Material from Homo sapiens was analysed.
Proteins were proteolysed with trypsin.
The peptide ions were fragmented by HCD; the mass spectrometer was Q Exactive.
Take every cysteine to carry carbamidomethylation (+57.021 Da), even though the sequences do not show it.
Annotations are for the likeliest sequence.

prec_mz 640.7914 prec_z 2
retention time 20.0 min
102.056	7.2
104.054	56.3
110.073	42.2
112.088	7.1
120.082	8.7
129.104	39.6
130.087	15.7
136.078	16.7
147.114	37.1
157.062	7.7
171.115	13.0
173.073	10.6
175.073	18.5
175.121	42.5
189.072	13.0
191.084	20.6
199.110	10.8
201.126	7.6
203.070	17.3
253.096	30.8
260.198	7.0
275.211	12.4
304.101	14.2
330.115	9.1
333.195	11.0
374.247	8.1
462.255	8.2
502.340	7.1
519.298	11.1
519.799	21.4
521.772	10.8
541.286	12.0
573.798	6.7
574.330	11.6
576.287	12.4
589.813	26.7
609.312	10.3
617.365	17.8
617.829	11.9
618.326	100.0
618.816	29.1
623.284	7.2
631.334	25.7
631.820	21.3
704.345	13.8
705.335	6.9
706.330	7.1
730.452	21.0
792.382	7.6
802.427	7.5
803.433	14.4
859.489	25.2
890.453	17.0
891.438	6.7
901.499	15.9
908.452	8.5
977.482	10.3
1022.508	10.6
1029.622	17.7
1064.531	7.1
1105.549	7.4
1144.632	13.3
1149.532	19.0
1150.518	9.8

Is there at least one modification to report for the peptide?
No modification to report.

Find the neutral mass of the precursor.
The calculation (m/z − 1.00728) × 2 returns 1279.568 Da.

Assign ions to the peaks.
104.054 [Imm-M] | 129.104 [y1-H2O] | 130.087 [y1-NH3] | 147.114 [y1] | 189.072 [b2] | 304.101 [b3] | 333.195 [y2] | 576.287 [y4] | 704.345 [y5] | 890.453 [y7] | 977.482 [y8] | 1149.532 [y10]

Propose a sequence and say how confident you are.
MGDSSVQDQWK
Match probability: 99%

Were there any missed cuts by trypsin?
Missed cleavages: none.

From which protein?
Tyrosine-protein phosphatase non-receptor type 1 (PTPN1, P18031), residues 282 to 292.

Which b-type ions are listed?
b2 and b3.